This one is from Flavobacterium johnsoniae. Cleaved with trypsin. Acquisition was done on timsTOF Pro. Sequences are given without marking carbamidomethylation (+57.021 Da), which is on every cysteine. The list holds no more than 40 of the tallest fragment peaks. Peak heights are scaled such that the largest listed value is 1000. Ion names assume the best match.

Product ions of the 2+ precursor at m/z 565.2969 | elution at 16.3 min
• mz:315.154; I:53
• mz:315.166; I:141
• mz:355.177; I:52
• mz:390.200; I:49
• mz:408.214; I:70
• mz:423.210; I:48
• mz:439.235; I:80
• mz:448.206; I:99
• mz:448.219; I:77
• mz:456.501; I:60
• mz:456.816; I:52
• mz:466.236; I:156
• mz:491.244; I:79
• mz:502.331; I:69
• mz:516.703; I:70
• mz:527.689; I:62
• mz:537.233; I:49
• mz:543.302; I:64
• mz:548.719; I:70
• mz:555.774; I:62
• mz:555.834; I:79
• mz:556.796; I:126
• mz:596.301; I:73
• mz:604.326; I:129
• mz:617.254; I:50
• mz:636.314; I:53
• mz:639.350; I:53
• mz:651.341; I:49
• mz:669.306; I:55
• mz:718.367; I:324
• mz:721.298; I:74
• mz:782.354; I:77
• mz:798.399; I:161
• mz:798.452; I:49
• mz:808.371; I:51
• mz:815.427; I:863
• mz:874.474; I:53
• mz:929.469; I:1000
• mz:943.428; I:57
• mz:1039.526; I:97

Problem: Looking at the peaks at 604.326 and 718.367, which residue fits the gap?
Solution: The two peaks differ by 114.041; this matches asparagine (N), residue mass 114.043.

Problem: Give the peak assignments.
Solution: [(390.200, "y3"), (491.244, "y4"), (604.326, "y5"), (718.367, "y6"), (815.427, "y7"), (408.214, "y7(2+)"), (929.469, "y8"), (315.166, "b3"), (639.350, "b6"), (798.399, "y7-NH3")]

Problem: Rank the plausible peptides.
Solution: TVNPNLTNEK
How sure: near certain

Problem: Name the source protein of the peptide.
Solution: TonB-dependent receptor (BKM63_04855, A0A1J7BY14), residues 672 to 681 (shared; other genes: 1).